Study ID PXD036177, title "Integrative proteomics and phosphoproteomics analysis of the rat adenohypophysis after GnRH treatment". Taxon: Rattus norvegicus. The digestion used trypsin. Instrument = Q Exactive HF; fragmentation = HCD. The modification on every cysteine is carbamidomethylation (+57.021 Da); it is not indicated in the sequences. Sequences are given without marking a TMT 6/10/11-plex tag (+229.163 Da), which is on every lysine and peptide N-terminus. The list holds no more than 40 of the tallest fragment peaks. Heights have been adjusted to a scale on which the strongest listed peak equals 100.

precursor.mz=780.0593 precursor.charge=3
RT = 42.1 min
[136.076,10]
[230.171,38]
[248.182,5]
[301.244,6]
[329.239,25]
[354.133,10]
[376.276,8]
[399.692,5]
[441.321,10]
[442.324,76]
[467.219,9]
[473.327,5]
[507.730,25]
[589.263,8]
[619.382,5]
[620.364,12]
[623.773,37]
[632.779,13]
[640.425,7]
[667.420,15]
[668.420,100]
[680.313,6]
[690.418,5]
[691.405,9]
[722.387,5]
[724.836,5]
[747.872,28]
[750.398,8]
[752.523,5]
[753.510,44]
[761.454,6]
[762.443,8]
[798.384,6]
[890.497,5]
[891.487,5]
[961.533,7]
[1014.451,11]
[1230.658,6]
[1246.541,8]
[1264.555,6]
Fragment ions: nothing assigned
Top hit: unknown
Observed mass: 2337.156 Da